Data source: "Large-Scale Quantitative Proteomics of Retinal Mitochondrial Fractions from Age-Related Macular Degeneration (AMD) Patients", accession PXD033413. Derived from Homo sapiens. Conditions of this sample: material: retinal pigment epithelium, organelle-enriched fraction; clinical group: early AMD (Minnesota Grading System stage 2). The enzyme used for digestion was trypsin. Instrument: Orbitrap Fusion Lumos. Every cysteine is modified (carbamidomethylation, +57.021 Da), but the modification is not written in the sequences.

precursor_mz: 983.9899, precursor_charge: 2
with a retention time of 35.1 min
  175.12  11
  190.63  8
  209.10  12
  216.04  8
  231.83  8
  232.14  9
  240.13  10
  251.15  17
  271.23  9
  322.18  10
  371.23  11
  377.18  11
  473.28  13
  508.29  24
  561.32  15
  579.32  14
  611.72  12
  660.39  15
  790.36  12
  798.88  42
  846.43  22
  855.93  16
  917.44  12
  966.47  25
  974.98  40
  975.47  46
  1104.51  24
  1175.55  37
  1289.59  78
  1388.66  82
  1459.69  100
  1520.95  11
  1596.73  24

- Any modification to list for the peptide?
  No.

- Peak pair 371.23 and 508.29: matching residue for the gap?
  Taking the difference yields 137.06, in agreement with histidine (H), residue mass 137.06.

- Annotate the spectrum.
  175.12: y1 | 232.14: y2 | 473.28: y4 | 846.43: y7 | 975.47: y8 | 1104.51: y9 | 1175.55: y10 | 1289.59: y11 | 1388.66: y12 | 1459.69: y13 | 1596.73: y14 | 798.88: y14(2+) | 371.23: b3 | 508.29: b4 | 579.32: b5 | 790.36: y14-17(2+) | 240.13: b2-18 | 561.32: b5-18 | 660.39: b6-18 | 974.98: precursor-18(2+) | 209.10: int(HA) | 251.15: int(LH)

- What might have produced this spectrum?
  * EKLHAVNAEECNVLQGR, probability 99%